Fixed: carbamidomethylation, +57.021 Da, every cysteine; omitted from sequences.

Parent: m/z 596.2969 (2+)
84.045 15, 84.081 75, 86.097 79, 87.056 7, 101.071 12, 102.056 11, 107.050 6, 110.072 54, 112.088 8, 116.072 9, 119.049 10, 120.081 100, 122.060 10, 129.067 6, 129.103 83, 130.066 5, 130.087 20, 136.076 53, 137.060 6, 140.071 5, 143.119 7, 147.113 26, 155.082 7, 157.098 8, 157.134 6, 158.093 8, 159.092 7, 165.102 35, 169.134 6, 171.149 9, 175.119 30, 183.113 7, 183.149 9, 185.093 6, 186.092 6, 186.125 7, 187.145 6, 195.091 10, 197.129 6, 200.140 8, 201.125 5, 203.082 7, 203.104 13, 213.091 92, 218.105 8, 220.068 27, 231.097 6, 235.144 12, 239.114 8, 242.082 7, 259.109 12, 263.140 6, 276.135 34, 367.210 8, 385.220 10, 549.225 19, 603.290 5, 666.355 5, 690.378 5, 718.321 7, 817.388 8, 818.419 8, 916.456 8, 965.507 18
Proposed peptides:
1. FQVVDSMHTK 0.99
Modified residues: none | Intensity explained: 43% | Backbone bonds with an ion: 6 of 9 | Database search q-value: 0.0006 | Protein match: Myosin-4 (MYO4, P32492) | Organism: Saccharomyces cerevisiae | Observed mass: 1190.579 Da
Peak assignments: 147.113 -> y1+; 385.220 -> y3+; 603.290 -> y5+; 718.321 -> y6+; 817.388 -> y7+; 916.456 -> y8+; 276.135 -> b2+; 129.103 -> y1-H2O+; 130.087 -> y1-NH3+; 367.210 -> y3-H2O+; 259.109 -> b2-NH3+; 84.045 -> imm(Q-NH3); 84.081 -> imm(K-NH3); 101.071 -> imm(Q); 110.072 -> imm(H); 120.081 -> imm(F)

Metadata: Source species: Saccharomyces cerevisiae. Recorded for this sample: strain: BY4741; material: anti-HA immunoprecipitate of cell lysate; genotype: rub1 deletion expressing HA-tagged P. falciparum NEDD8; treatment: anti-HA immunoprecipitation; medium: YPD; extract: in-gel tryptic digest. Proteins were digested with trypsin. Peptides were fragmented with HCD and the spectra were recorded on Q Exactive HF.